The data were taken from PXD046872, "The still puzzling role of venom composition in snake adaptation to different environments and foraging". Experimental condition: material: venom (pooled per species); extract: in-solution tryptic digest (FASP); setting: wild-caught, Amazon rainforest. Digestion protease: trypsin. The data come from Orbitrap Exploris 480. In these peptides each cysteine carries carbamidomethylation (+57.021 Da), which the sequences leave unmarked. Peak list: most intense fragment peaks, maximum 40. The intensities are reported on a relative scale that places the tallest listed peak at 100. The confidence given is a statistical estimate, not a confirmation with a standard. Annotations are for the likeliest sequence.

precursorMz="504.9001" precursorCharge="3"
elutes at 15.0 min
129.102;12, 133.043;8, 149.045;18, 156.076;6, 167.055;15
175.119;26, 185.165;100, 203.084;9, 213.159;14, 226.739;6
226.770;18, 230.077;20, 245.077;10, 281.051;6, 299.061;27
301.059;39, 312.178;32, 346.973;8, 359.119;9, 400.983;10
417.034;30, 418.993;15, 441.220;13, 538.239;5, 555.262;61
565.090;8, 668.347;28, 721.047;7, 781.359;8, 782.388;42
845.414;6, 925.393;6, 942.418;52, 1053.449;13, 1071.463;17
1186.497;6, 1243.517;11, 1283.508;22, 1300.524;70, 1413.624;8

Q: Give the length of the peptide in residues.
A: The peptide has 13 residues.

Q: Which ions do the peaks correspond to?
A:
y1 175.12
y2 312.18
y3 441.22
y4 555.26
y5 668.35
y6 782.39
y7 942.42
y8 1071.46
y9 1186.50
y10 1243.52
y11 1300.52
y12 1413.62
b2 213.16
y4-NH3 538.24
y7-NH3 925.39
y8-H2O 1053.45
y11-NH3 1283.51
a2 185.17
int. GGD 230.08
int. DE 245.08
int. GGDE 359.12
imm. C(cam) 133.04

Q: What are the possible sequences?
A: VIGGDECNINEHR
ID confidence: high, 99%